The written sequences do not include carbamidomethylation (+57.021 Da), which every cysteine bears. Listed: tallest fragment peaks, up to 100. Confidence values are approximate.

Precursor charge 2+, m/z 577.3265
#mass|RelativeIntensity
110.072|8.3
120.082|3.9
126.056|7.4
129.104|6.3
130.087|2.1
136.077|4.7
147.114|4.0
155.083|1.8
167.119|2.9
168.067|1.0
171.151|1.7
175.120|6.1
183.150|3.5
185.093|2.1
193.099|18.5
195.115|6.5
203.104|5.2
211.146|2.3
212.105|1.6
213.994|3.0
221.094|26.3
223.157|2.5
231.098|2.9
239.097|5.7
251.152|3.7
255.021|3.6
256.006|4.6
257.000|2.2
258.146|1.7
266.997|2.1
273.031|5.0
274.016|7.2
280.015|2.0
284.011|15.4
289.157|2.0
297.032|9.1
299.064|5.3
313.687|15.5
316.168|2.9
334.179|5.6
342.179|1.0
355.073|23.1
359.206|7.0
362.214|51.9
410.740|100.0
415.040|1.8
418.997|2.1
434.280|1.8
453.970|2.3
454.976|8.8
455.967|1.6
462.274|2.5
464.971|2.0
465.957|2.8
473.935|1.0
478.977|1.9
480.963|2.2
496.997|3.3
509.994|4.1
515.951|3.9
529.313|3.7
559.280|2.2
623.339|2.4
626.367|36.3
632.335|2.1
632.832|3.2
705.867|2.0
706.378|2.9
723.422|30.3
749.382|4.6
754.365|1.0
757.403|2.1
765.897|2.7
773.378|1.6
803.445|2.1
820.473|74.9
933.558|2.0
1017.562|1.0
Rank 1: GYLPPPGIPSR, very high
Formula: C54H84N14O14
Precursor mass error: +8.1 ppm
Explained intensity: 66%
Bonds covered: 7 of 10
Protein: BTB/POZ domain-containing protein KCTD3 (KCTD3, Q9Y597)
Position in protein: 127-137
Organism: Homo sapiens
What each peak is: 410.740 = y8(2+), 820.473 = y8, 362.214 = y7(2+), 626.367 = y6, 723.422 = y7, 221.094 = b2, 193.099 = a2, 313.687 = y6(2+), 359.206 = y3, 195.115 = internal-PP, 175.120 = y1, 334.179 = b3, 136.077 = immonium Y, 529.313 = y5, 183.150 = internal-LP-CO, 167.119 = internal-PP-CO, 316.168 = b3-H2O, 462.274 = internal-PPPGI, 211.146 = internal-LP, 803.445 = y8-NH3, 185.093 = internal-PS, 933.558 = y9, 155.083 = internal-PG, 342.179 = y3-NH3

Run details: Sampled organism(s): Homo sapiens. For these spectra the fragmentation method was HCD.